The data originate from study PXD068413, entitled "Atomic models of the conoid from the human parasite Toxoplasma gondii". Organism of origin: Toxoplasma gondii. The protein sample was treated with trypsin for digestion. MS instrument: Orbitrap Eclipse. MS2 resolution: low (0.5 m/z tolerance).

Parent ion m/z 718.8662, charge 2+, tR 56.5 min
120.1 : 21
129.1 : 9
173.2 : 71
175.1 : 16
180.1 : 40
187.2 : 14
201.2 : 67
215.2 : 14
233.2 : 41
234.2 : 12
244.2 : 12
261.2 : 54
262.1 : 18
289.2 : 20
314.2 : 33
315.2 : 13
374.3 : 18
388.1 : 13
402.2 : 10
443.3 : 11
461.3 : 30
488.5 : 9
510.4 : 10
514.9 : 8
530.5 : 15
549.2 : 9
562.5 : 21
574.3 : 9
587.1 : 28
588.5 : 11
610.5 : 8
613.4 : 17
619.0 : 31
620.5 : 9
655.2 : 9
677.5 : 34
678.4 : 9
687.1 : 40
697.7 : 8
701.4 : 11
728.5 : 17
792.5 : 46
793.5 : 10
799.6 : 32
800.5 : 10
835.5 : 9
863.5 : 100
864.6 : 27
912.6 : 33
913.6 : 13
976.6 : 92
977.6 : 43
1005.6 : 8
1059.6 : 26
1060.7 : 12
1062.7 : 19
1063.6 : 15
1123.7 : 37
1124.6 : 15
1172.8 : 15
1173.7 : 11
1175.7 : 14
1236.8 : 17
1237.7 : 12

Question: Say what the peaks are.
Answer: {"a2": 173.2, "y1": 175.1, "b2": 201.2, "y2": 289.2, "b3": 314.2, "y3": 402.2, "b4-H2O": 443.3, "b4": 461.3, "y4": 549.2, "y9^2": 562.5, "b5": 574.3, "y10^2": 619.0, "y5": 677.5, "y5 iso1": 678.4, "y6": 792.5, "y6 iso1": 793.5, "y7": 863.5, "y7 iso1": 864.6, "y8": 976.6, "y8 iso1": 977.6, "y9": 1123.7, "y9 iso1": 1124.6, "y10": 1236.8, "y10 iso1": 1237.7}

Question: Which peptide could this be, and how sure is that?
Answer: TVLM[+15.9949]LADQM[+15.9949]LNR (prob. 0.99)